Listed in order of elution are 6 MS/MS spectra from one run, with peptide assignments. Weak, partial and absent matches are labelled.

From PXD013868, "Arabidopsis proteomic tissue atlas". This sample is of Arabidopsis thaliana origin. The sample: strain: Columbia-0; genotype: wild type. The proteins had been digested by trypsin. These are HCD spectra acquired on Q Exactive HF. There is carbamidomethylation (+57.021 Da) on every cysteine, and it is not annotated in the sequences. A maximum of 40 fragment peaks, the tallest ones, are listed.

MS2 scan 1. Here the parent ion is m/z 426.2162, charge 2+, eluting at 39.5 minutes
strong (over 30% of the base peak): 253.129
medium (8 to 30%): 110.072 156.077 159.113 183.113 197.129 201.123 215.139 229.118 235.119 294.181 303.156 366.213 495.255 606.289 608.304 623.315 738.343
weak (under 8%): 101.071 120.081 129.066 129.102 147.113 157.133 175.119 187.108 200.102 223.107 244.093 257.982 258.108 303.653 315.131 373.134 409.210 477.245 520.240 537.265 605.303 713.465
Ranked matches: {"LDQELPH": "99%"}
Molecular formula: C37H58N10O13; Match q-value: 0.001; Specificity: one end was not made by the enzyme; Residues the ladder does not order: none
Annotated peaks: 101.071: imm(Q), 110.072: imm(H), 156.077: y1+, 201.123: a2+, 229.118: b2+, 235.119: y2-H2O+, 244.093: DQ internal, 253.129: y2+, 258.108: QE internal, 303.156: y5-H2O++, 366.213: y3+, 373.134: DQE internal, 477.245: y4-H2O+, 495.255: y4+, 605.303: y5-H2O+, 606.289: y5-NH3+, 623.315: y5+, 738.343: y6+

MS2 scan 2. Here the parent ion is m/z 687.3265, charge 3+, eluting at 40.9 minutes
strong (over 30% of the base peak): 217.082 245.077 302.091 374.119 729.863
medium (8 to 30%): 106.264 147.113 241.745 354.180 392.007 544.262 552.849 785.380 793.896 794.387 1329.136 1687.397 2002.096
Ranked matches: {"DEEVQGDTVIERNPDQSK with an M+1 precursor": "90%"}
Molecular formula: C83H135N25O36; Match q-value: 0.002; Residues the ladder does not order: D1-E2, G6-S17
Annotated peaks: 147.113: y1+, 217.082: a2+, 245.077: b2+, 374.119: b3+, 729.863: y13++, 785.380: y14-NH3++, 793.896: y14++

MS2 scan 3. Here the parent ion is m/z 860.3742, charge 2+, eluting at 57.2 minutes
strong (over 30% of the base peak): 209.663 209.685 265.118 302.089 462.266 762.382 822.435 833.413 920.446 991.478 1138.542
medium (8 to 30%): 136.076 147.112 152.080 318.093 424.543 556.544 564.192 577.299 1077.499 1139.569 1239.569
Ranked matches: {"DSDYTFASAGQN(+0.98)SISR": "98%"}
Molecular formula: C71H106N20O30; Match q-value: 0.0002; Residues the ladder does not order: D1-D3, Y4-T5, G10-Q11, S13-R16
Annotated peaks: 136.076: imm(Y), 265.118: YT internal, 318.093: b3+, 462.266: y4+, 564.192: b5-H2O+, 577.299: y5+, 762.382: y7+, 833.413: y8+, 920.446: y9+, 991.478: y10+, 1138.542: y11+

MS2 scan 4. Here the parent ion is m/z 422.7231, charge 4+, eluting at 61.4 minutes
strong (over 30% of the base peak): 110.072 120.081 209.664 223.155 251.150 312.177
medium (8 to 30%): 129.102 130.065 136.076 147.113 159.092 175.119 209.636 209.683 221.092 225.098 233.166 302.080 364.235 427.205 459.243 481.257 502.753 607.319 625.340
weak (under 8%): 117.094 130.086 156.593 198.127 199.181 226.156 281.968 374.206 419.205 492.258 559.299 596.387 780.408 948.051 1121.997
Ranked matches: {"HLIENPKEWLDHR with an M+1 precursor": "99%"}
Molecular formula: C76H115N23O21; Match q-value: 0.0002; Residues the ladder does not order: H1-L2, E4-N5, K7-E8, W9-L10
Annotated peaks: 110.072: imm(H), 156.593: y2++, 159.092: imm(W), 175.119: y1+, 223.155: a2+, 226.156: PK internal, 251.150: b2+, 312.177: y2+, 364.235: b3+, 419.205: y6-H2O++, 427.205: y3+, 459.243: b11+++, 481.257: b8++, 492.258: y7++, 607.319: b5+

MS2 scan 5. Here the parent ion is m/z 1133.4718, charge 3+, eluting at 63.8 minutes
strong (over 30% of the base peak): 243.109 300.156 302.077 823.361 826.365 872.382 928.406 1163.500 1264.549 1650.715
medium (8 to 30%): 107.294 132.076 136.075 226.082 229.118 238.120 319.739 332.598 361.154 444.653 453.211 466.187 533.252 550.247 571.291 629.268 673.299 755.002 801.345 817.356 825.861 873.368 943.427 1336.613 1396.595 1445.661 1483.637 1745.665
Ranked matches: {"NQNSSSNSHYTSM(+15.99)YQPASMTGYAAQGYYDR with an M+3 precursor": "85%"}
Molecular formula: C142H203N41O53S2; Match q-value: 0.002; Residues the ladder does not order: N1-Q2, N3-Q15, P16-M19, G21-Y22, G26-Y27, Y28-R30
Annotated peaks: 136.075: imm(Y), 226.082: b2-NH3+, 243.109: b2+, 453.211: y3+, 673.299: y5+, 801.345: y6+, 817.356: y15-NH3++, 825.861: y15++, 826.365: y15++ 13C, 872.382: y7+, 943.427: y8+, 1163.500: y10+, 1264.549: y11+, 1650.715: y15+, 1745.665: b15+

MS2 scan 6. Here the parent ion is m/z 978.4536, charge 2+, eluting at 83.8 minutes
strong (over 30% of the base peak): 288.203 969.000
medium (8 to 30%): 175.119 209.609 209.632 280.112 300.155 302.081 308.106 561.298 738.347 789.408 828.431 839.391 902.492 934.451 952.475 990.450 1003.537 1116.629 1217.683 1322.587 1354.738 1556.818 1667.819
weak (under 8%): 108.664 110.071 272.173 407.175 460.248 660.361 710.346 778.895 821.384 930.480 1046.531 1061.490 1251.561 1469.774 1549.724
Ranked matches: {"CFVGGLAW(+3.99)ATNDEDLQR": "40%"}
Annotated peaks: 175.119: y1+, 280.112: a2+, 308.106: b2+, 407.175: b3+, 738.347: y13-NH3++, 990.450: y8+, 1061.490: y9+, 1251.561: y10+, 1322.587: y11+, 1549.724: y14+